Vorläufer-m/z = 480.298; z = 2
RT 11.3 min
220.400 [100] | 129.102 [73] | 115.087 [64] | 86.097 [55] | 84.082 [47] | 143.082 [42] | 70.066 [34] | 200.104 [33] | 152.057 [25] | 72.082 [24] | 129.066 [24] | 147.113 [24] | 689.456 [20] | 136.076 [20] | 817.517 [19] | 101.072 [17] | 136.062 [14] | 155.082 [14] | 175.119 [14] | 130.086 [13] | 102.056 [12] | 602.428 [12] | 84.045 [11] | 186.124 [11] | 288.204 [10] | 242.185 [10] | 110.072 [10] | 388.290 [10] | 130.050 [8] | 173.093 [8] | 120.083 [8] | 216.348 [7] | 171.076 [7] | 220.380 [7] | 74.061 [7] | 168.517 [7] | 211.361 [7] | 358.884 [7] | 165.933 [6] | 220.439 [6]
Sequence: AAGASTLKLK - secure
PTMs: none | Elemental formula: C42H78N12O13 | Calculated monoisotopic mass: 958.5811 Da | Share of listed intensity explained: 51% | Source protein: Multifunctional protein URA2 (URA2, P07259) | Position in protein: 311-320
Peak labels:
y1+: 147.113
y3+: 388.290
y5+: 602.428
y6+: 689.456
y8+: 817.517
b2+: 143.082
b3+: 200.104
y1-H2O+: 129.102
y1-NH3+: 130.086
y2-H2O+: 242.185
a2+: 115.087
immonium T: 74.061
immonium K-NH3: 84.082
immonium L/I: 86.097

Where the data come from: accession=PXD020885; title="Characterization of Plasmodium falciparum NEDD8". Sample: Saccharomyces cerevisiae. The sample: strain: BY4741; material: anti-HA immunoprecipitate of cell lysate; genotype: rub1 deletion expressing HA-tagged yeast Rub1; treatment: anti-HA immunoprecipitation; medium: YPD; extract: in-gel tryptic digest. The proteins had been digested by trypsin. The fragmentation method was HCD, and the measurements were made on Q Exactive HF.